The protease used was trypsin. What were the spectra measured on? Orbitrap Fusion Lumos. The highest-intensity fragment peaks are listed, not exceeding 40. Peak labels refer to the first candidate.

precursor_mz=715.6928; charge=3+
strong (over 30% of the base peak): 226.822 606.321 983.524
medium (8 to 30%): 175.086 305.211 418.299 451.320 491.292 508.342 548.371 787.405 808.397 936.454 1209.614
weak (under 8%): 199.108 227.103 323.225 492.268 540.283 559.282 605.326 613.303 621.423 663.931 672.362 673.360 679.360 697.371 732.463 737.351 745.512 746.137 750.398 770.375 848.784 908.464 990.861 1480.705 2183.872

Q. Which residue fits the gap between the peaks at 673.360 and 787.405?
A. A gap of 114.045 fits asparagine (N), residue mass 114.043.

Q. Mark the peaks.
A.
y(6)+	673.360
y(7)+	787.405
y(9)+	983.524
y(9)++	492.268
y(11)+	1209.614
y(13)++	770.375
b(1)+	491.292
b(2)+	606.321
b(3)+	808.397
b(4)+	936.454
a(4)+	908.464

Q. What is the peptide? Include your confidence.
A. (+304.21)-WDW(+15.99)QPEPVNEALNAR (prob. 90%)

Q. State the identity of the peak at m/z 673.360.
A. The peak at m/z 673.360 is y(6)+: the last 6 residues (EALNAR), charge 1+.

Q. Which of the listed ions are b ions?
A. b1, b2, b3 and b4.